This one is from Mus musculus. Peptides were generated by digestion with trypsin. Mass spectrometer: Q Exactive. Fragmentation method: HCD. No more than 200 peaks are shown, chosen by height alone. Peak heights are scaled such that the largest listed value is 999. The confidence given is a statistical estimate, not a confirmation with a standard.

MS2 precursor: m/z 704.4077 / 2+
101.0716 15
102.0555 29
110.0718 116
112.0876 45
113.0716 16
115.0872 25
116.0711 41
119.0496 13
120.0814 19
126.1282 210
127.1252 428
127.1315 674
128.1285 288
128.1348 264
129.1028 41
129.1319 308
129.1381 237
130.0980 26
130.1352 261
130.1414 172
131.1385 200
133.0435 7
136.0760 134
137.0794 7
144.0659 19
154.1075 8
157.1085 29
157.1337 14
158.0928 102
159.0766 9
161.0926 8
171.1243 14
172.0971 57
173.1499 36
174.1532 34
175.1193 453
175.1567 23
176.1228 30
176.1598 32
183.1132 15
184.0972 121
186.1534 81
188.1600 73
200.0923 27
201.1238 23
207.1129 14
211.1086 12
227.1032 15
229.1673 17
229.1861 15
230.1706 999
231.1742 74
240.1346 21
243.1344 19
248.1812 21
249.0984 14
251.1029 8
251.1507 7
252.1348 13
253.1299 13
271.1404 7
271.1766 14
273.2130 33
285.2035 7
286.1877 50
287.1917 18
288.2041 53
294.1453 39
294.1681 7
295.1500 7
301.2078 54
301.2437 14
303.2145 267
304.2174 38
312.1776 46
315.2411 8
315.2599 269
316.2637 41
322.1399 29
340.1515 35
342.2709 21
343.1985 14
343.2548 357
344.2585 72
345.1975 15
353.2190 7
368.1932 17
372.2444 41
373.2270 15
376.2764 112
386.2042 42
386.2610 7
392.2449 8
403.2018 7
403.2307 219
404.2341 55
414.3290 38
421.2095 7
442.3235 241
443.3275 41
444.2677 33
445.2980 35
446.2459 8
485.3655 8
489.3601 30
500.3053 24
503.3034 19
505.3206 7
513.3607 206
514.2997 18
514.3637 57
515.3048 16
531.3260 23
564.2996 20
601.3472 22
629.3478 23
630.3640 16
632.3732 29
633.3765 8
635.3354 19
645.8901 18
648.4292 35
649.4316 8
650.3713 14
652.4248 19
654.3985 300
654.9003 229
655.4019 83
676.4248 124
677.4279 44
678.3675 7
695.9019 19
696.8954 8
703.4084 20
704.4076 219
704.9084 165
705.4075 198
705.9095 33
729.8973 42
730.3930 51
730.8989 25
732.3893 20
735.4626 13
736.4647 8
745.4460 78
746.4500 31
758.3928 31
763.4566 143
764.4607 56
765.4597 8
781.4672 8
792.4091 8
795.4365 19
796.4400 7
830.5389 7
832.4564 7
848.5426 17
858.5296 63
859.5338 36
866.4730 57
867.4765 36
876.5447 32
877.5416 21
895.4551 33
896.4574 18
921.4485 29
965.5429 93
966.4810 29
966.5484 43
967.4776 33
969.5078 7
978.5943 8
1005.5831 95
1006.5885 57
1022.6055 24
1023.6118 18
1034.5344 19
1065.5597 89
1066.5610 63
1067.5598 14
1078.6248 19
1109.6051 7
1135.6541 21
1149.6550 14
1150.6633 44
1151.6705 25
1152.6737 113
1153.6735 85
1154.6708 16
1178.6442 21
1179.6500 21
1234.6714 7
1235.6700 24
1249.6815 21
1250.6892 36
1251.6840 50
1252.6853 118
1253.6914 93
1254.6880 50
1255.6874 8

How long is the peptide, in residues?
9 residues long.

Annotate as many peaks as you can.
y1 +R at 175.1193 | y2 +K[+100.0160] at 403.2307 | y5 +SIE at 732.3893 | y6 +Y at 895.4551 | y8 +VA at 1065.5597 | b1 +[+229.1629]-I at 343.2548 | b2 +V at 442.3235 | b3 +A at 513.3607 | b4 +Y at 676.4248 | b5 +S at 763.4566 | b6 +I at 876.5447 | b7 +E at 1005.5831 | y1-H2O at 157.1085 | y1-NH3 at 158.0928 | y2-NH3 at 386.2042 | b5-H2O at 745.4460 | b6-H2O at 858.5296 | a1 at 315.2599 | a2 at 414.3290 | a3 at 485.3655 | a4 at 648.4292 | a5 at 735.4626 | a6 at 848.5426 | precursor++ at 704.4076 | internal AYS at 322.1399 | internal VAYS at 421.2095 | imm E at 102.0555 | imm R-NH3 at 112.0876 | imm Y at 136.0760 | whole tag at 230.1706 | reporter ion at 126.1282 | reporter ion at 127.1252 | reporter ion at 127.1315 | reporter ion at 128.1285 | reporter ion at 128.1348 | reporter ion at 129.1319 | reporter ion at 129.1381 | reporter ion at 130.1352 | reporter ion at 130.1414 | reporter ion at 131.1385 | imm Y isotope at 137.0794 | y1 isotope at 176.1228 | whole tag isotope at 231.1742 | a1 isotope at 316.2637 | b1 isotope at 344.2585 | y2 isotope at 404.2341 | b2 isotope at 443.3275 | b3 isotope at 514.3637 | a4 isotope at 649.4316 | b4 isotope at 677.4279 | precursor++ isotope at 704.9084 | precursor++ 2nd isotope at 705.4075 | precursor++ 3rd isotope at 705.9095 | a5 isotope at 736.4647 | b5-H2O isotope at 746.4500 | b5 isotope at 764.4607 | b5 2nd isotope at 765.4597 | b6-H2O isotope at 859.5338 | b6 isotope at 877.5416 | y6 isotope at 896.4574 | b7 isotope at 1006.5885 | y8 isotope at 1066.5610 | y8 2nd isotope at 1067.5598

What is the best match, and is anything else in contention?
[+229.1629]-IVAYSIEK[+100.0160]R
Confidence: highly likely, 90%
Close rivals: n/a